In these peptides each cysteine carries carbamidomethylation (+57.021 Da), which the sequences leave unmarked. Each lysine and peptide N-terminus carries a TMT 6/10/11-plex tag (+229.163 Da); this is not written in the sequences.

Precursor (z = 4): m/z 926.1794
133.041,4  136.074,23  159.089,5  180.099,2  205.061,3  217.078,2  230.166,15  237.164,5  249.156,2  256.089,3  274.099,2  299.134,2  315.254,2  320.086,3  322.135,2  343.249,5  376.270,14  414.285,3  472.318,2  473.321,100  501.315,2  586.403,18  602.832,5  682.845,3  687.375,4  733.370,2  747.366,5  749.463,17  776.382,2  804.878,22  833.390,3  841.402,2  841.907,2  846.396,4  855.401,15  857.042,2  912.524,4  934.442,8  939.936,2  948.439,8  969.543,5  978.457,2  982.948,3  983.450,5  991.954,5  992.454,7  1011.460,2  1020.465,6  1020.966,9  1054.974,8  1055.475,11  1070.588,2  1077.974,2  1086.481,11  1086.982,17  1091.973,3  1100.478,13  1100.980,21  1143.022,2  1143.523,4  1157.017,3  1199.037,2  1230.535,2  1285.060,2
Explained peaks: y1 376.270; y2 473.321; y2^2 237.164; y3 586.403; y4 749.463; y5 912.524; y6 969.543; y7 1070.588; b1 343.249; b2 414.285; b3 501.315; b5 687.375; b7^2 602.832; b8^2 682.845; b9^2 747.366; b10^2 804.878; b11^2 855.401; b12^2 948.439; b13^2 991.954; b14^2 1020.465; b15^2 1100.478; b16^2 1157.017; b17^2 1230.535; b11-H2O^2 846.396; b13-H2O^2 982.948; b13-NH3^2 983.450; b14-H2O^2 1011.460; b15-NH3^2 1091.973; a1 315.254; internal-M[Oxidation]G 205.061; internal-DT 217.078; internal-SGE-H2O 256.089; internal-SGE 274.099; internal-M[Oxidation]GD 320.086; internal-TGY 322.135; imm. C(cam) 133.041; imm. Y 136.074; imm. W 159.089; whole tag 230.166; b13^2 13C 992.454; b14^2 13C 1020.966; b15^2 13C 1100.980
Candidate sequences:
1. LASGECKCEDTWSGCIM[Oxidation]GDTGYYLPK (99%)
Calculated mass: 3700.7490 Da
Explained intensity: 81%
Cleavages seen: 22 of 25
Neutral mass: 3700.688 Da

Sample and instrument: Species of origin: Mus musculus. Experimental condition: run type: fraction series; material: striatum; mixed conditions: vehicle + L-dopa and sitagliptin + L-dopa; fraction: fraction 05. Digestion protease: trypsin. Acquisition details: instrument Orbitrap Exploris 240, fragmentation HCD.